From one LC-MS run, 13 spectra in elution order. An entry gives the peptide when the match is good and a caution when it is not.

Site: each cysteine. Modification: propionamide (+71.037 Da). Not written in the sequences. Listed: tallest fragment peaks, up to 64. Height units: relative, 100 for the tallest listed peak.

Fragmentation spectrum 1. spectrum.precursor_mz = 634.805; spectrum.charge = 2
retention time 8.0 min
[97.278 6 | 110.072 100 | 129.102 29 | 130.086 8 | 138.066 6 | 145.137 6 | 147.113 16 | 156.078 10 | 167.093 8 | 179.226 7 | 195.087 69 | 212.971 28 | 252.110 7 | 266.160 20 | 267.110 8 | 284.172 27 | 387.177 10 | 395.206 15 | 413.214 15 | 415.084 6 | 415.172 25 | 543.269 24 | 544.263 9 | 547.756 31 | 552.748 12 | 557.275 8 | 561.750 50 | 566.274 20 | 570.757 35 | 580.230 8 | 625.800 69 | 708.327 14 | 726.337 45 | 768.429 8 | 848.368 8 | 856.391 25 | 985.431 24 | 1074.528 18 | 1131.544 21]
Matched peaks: y1 147.113, y2 284.172, y3 413.214, y6 726.337, y9 1074.528, y10 1131.544, y10++ 566.274, b2 195.087, b3 252.110, b4 415.172, b5 543.269, b8 856.391, b9 985.431, b10++ 561.750, y1-H2O 129.102, y1-NH3 130.086, y2-H2O 266.160, y3-H2O 395.206, y6-H2O 708.327, y10-H2O++ 557.275, b10-H2O++ 552.748, a2 167.093, a4 387.177, p-H2O++ 625.800, int EH 267.110, imm(H) 110.072
Top hit: HGGYKPTDEHK
Probability: 0.99
Alternatives: none

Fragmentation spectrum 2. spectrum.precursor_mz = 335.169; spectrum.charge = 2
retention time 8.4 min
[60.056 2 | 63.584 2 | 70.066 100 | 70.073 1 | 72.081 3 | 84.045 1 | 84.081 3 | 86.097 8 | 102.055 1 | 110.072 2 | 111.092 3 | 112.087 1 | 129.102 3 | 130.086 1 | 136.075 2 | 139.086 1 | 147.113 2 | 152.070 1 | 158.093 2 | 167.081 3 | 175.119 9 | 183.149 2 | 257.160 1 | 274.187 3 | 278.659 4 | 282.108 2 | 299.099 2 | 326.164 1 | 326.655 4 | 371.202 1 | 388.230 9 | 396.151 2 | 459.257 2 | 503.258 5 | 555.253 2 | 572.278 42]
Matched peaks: y1 175.119, y6 572.278, y1-NH3 158.093, y6-NH3 555.253, p-H2O++ 326.164, p-NH3++ 326.655, imm(P) 70.066, imm(E-H2O) 84.045, imm(E) 102.055, imm(R-NH3) 112.087
Top hit: PGGGPER
Probability: 0.65
Alternatives: none

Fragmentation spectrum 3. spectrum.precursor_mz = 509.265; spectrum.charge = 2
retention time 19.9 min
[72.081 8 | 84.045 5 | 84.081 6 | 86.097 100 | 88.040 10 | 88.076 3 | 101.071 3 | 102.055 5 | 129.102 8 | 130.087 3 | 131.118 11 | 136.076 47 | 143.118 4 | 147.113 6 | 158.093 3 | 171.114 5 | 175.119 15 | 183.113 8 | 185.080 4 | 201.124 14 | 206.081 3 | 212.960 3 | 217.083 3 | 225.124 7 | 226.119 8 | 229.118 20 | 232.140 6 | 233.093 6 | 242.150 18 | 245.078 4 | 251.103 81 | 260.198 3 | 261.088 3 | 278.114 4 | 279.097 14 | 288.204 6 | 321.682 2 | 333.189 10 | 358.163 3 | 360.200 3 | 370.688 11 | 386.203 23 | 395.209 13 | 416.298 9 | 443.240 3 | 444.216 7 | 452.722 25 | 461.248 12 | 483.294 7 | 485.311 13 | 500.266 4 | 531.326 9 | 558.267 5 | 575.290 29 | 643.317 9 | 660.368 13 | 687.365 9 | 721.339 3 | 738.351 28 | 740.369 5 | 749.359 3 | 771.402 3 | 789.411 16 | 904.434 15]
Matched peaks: y1 175.119, y2 288.204, y3 416.298, y4 531.326, y5 660.368, y6 789.411, y6++ 395.209, y7 904.434, y7++ 452.722, b2 229.118, b3 358.163, y1-NH3 158.093, y5-H2O++ 321.682, y6-H2O 771.402, y6-H2O++ 386.203, a2 201.124, int DE-CO 217.083, int DE 245.078, imm(E-H2O) 84.045, imm(K-NH3) 84.081, imm(L/I) 86.097, imm(D) 88.040, imm(E) 102.055
Top hit: LDEEDKLR
Probability: 0.99
Alternatives: none
Probably co-isolated: DYYNQTGR, charge 2, m/z 508.73; its peaks: y2 232.140, b2 279.097, y3 333.189, y4 461.248, y5 575.290, y6 738.351

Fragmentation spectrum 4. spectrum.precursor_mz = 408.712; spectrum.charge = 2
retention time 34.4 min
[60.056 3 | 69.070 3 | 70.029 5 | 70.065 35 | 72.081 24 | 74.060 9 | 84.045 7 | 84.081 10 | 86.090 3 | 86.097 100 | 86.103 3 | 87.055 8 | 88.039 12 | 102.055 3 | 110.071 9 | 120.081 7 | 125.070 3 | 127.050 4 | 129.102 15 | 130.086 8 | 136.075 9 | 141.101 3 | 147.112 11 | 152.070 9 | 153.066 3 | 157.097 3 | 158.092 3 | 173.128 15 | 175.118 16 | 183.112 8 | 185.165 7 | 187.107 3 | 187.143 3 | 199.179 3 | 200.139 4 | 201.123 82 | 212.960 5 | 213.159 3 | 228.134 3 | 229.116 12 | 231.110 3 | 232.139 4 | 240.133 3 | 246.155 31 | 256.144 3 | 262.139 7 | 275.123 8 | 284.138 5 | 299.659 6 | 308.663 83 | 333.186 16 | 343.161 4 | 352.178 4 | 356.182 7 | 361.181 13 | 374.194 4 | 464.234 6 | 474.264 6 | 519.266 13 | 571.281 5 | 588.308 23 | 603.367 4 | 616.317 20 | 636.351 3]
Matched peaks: y1 175.118, y2 246.155, y3 361.181, y4 474.264, y5 588.308, b2 229.116, b3 343.161, y1-NH3 158.092, a1 88.039, a2 201.123, int LN-CO 200.139, int LN 228.134, imm(L/I) 86.097, imm(N) 87.055
Top hit: DLNIDAR
Probability: 0.99
Alternatives: none

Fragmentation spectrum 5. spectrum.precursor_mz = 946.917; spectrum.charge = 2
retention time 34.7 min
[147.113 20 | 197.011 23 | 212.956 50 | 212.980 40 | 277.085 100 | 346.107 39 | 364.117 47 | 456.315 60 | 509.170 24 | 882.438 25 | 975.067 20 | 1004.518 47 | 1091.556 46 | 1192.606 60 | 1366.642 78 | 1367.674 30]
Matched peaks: y1 147.113, y4 456.315, y10 1004.518, y11 1091.556, y12 1192.606, y13 1366.642, b2 277.085, b3 364.117, b3-H2O 346.107, b4-H2O 509.170
Top hit: M[Oxidation]ESYCTSGSTDTSPVIK
Probability: 0.99
Alternatives: none

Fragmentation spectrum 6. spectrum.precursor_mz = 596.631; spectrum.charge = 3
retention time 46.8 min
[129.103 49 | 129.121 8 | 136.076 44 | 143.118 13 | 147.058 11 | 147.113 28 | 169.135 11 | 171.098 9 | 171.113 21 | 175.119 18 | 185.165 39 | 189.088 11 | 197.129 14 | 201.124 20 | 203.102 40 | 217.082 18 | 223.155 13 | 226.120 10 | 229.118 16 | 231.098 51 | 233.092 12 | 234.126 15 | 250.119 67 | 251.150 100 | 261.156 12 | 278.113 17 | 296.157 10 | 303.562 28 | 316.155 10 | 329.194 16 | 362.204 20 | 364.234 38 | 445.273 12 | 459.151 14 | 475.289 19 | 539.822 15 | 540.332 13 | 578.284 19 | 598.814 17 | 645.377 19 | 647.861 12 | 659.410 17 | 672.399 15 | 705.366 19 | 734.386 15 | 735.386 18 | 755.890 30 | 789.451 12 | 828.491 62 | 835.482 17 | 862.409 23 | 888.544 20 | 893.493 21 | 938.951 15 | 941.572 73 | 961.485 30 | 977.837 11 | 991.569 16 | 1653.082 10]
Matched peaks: y1 147.113, y2 261.156, y3 362.204, y4 475.289, y7 789.451, y12++ 705.366, y13++ 755.890, b2 278.113, y1-H2O 129.103, a2 250.119, imm(Y) 136.076
Top hit: NYTDVYDKNSLLTNK
Probability: 0.99
Alternatives: none

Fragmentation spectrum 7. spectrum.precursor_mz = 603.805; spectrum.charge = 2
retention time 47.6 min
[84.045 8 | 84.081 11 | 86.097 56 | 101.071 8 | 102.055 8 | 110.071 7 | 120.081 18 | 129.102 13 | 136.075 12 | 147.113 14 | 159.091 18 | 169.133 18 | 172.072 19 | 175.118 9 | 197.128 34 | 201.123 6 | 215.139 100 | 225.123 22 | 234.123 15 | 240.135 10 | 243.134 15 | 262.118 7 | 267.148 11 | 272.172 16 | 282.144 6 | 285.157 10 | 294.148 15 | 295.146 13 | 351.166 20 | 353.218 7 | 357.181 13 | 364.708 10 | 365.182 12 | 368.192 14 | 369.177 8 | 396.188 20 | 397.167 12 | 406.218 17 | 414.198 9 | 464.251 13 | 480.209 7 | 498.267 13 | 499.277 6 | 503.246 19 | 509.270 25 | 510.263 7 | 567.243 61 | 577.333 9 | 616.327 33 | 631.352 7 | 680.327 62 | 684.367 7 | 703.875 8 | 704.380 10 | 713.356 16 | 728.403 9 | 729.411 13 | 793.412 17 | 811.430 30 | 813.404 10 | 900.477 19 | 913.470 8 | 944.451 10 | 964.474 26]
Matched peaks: y1 147.113, y2 294.148, y3 365.182, y4 480.209, y5 567.243, y6 680.327, y7 793.412, y9 964.474, b2 243.134, b4 414.198, b9 913.470, y1-H2O 129.102, y5-CH4SO 503.246, y6-CH4SO 616.327, y7-CH4SO 729.411, y9-CH4SO 900.477, b2-H2O 225.123, b3-H2O 282.144, b4-H2O 396.188, b4-NH3 397.167, b5-H2O 509.270, a1 102.055, a2 215.139, int GN 172.072, int IS 201.123, int IGN 285.157, imm(E-H2O) 84.045, imm(K-NH3) 84.081, imm(L/I) 86.097
Top hit: EIGNIISDAM[Oxidation]K
Probability: 0.99
Alternatives: none

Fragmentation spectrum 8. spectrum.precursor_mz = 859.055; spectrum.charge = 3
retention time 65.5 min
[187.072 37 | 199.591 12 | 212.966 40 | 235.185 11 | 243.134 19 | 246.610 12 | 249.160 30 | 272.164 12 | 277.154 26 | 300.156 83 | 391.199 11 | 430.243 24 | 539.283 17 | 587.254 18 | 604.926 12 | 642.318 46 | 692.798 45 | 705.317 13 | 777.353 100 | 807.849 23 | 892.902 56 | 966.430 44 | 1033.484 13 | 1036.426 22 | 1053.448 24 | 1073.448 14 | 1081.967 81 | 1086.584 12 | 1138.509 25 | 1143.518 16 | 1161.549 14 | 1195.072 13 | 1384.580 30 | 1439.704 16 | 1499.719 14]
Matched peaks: y7 777.353, y10 1036.426, y11++ 587.254, y13 1384.580, y13++ 692.798, y15++ 807.849, y17++ 892.902, y18++ 966.430, y19++ 1053.448, y20++ 1081.967, y21++ 1138.509, y22++ 1195.072, b2 187.072, b3 300.156, y20-NH3++ 1073.448, a3 272.164, int EL 243.134
Top hit: GELLGCFGLTEPNHGSDPSGMETR
Probability: 0.90
Alternatives: none

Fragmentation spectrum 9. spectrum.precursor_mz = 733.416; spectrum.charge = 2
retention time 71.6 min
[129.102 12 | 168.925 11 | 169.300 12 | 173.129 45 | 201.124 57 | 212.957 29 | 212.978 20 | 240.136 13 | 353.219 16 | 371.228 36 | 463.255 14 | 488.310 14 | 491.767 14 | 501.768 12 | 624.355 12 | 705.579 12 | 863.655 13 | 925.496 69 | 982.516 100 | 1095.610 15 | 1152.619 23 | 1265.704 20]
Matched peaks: y4 488.310, y9 925.496, y9++ 463.255, y10 982.516, y10++ 491.767, y11 1095.610, y12 1152.619, y13 1265.704, b2 201.124, b4 371.228, y1-H2O 129.102, y13-H2O++ 624.355, b4-H2O 353.219, a2 173.129
Top hit: TVLGIGPGPADLIDK
Probability: 0.90
Alternatives: none

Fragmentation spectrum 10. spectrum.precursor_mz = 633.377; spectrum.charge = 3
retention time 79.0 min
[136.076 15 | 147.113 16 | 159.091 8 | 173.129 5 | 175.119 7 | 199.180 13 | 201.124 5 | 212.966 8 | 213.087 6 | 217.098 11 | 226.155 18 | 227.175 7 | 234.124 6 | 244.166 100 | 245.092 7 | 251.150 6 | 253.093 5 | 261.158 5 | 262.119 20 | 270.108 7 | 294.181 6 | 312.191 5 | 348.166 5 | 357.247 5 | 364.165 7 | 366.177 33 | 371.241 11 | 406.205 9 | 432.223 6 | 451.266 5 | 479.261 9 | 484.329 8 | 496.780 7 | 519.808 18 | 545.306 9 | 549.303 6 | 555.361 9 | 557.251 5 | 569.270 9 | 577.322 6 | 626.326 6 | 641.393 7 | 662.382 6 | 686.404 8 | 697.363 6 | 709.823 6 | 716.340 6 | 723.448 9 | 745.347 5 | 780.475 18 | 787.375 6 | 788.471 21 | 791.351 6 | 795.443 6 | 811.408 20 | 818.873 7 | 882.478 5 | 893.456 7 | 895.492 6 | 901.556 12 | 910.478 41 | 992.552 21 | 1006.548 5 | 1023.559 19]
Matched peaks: y1 175.119, y3 371.241, y4 484.329, y5 555.361, y7 723.448, y8 780.475, y9 895.492, y10 992.552, y10++ 496.780, b2 227.175, a2 199.180
Top hit: LLPSAPLTLPDGPAAIPVR
Probability: 0.99
Alternatives: none

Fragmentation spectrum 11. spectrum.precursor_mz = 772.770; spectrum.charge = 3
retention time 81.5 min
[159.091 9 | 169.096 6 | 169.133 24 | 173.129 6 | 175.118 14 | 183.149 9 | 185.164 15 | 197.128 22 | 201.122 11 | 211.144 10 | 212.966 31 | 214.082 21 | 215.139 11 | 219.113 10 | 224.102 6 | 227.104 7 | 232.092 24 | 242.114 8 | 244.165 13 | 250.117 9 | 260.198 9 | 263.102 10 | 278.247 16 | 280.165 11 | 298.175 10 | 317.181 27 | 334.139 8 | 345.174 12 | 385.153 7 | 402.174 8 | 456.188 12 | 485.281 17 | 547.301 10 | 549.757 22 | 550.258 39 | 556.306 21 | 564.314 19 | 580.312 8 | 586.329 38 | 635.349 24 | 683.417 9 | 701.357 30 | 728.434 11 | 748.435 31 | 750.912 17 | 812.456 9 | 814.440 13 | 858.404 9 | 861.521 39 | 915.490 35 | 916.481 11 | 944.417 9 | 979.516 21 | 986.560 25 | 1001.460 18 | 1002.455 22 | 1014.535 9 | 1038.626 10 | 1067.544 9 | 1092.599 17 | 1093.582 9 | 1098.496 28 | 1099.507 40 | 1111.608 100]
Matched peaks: y1 175.118, y4 485.281, y5 586.329, y6 701.357, y7 814.440, y8 915.490, y10 1111.608, y10++ 556.306, y20++ 986.560, b3 232.092, b4 345.174, b12 979.516, b13 1092.599, y10-H2O++ 547.301, b3-H2O 214.082, a4 317.181, int PVT-H2O 280.165, int PVT 298.175
Top hit: SSGLPPGAAAVALLPVTLDTPVNR
Probability: 0.90
Alternatives: none

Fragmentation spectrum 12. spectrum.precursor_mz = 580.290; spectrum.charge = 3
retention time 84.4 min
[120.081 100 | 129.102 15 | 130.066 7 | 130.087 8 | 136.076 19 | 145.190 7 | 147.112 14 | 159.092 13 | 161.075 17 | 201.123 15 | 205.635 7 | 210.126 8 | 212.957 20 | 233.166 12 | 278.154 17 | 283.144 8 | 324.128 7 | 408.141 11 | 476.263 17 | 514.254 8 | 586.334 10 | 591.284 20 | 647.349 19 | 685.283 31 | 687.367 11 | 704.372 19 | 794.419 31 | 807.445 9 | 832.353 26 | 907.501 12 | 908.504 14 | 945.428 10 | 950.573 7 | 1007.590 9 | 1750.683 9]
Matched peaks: y1 147.112, y2 278.154, y5 685.283, y6 832.353, y7 945.428, b3 324.128, b6 647.349, b7 794.419, b8 907.501, y1-H2O 129.102, y1-NH3 130.087, int YED 408.141, imm(F) 120.081, imm(Y) 136.076
Top hit: EGHPILFLFYEDMK
Probability: 0.99
Alternatives: none

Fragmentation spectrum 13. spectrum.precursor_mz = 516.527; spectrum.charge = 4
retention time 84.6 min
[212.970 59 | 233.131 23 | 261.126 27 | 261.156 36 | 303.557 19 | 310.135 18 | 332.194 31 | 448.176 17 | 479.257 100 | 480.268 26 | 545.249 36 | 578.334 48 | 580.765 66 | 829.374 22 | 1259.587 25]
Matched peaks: y2 261.156, y3 332.194, y4 479.257, y5 578.334, b2 261.126, b9++ 545.249, b10++ 580.765, b11 1259.587, a2 233.131
Top hit: M[Oxidation]LAEDELRDAVLLVFANK
Probability: 0.90
Alternatives: none

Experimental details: The sample originates from Bos taurus. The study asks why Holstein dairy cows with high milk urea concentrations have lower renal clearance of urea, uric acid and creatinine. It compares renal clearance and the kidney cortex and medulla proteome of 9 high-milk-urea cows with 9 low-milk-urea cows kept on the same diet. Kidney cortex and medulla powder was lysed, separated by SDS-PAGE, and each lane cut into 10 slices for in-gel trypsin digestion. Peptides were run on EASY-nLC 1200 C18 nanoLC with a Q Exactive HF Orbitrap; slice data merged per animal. Sample details: strain: German Holstein; material: kidney cortex and medulla; medium: total mixed ration, 15% crude protein. The protease used was trypsin. Which instrument? Q Exactive HF.